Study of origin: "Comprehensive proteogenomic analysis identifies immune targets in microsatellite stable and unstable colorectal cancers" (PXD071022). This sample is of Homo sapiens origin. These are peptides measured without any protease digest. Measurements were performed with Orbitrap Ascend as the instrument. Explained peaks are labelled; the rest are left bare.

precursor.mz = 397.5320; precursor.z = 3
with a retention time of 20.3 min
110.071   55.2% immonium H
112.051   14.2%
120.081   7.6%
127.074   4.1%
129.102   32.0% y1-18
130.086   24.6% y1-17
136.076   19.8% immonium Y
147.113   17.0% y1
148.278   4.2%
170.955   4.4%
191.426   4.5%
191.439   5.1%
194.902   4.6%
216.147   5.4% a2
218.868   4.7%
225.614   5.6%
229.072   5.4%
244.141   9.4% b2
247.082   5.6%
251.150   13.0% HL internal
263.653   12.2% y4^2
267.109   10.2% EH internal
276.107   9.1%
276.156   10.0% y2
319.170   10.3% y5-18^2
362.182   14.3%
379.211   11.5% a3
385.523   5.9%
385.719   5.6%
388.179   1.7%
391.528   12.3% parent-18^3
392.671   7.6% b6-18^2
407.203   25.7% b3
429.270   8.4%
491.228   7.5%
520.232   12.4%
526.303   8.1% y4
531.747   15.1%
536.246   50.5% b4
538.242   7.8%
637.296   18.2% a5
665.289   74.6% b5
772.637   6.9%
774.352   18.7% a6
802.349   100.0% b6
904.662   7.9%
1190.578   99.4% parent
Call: RSYEEHLEK (secure, 99%)
Modifications: none
Chemical formula: C51H79N15O18
Matched intensity: 79%
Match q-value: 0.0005
From protein: Small ribosomal subunit protein uS15m (MRPS15, P82914)
Residues: 137-145
Protein's organism: Homo sapiens
Neutral mass: 1189.574 Da